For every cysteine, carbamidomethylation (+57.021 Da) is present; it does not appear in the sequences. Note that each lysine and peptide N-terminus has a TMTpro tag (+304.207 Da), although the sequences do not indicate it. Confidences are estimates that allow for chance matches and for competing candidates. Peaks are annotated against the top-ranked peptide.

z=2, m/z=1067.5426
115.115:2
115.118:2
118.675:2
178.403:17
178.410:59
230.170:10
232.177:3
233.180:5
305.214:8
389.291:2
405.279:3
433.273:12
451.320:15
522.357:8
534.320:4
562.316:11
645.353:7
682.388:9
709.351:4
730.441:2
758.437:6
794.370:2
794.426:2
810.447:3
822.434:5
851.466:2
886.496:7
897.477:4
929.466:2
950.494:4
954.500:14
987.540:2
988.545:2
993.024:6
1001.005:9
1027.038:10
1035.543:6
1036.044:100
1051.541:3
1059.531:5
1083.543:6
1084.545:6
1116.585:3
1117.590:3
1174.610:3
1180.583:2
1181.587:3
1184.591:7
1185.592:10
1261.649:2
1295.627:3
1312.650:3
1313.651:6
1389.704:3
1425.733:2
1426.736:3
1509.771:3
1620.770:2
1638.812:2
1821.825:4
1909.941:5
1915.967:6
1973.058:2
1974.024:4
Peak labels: 451.320 [y1], 954.500 [y6], 433.273 [b1], 562.316 [b2], 1185.592 [y8 13C], 682.388 [y3], 305.214 [cleaved tag], 522.357 [y2], 1184.591 [y8], 645.353 [b3-CH4SO], 886.496 [b5-CH4SO], 1084.545 [y7 13C], 1083.543 [y7], 758.437 [b4-CH4SO], 1035.543 [precursor-CH4SO++], 822.434 [b4], 709.351 [b3], 950.494 [b5], 897.477 [y5], 534.320 [a2], 1181.587 [b7 13C], 1117.590 [b7-CH4SO 13C], 1426.736 [y10 13C], 1312.650 [y9], 1116.585 [b7-CH4SO], 810.447 [y4], 1295.627 [y9-NH3], 1051.541 [b6], 405.279 [a1], 988.545 [b6-CH4SO 13C], 1180.583 [b7], 987.540 [b6-CH4SO], 1425.733 [y10]
Hits:
1) QEM[Oxidation]LQTEGSQCAK - confident, 99%
Molecular formula: C75[13C]14H150N20[15N]4O31S2; Mass error: +0.7 ppm; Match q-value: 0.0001; Taxon: Homo sapiens; Precursor neutral mass: 2133.071 Da; Order not shown by the fragments: none

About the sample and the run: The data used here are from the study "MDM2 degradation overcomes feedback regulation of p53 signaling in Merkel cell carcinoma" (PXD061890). Source organism: Homo sapiens. Enzyme used for proteolysis: trypsin. The peptide ions were fragmented by HCD; the mass spectrometer was Orbitrap Fusion Lumos.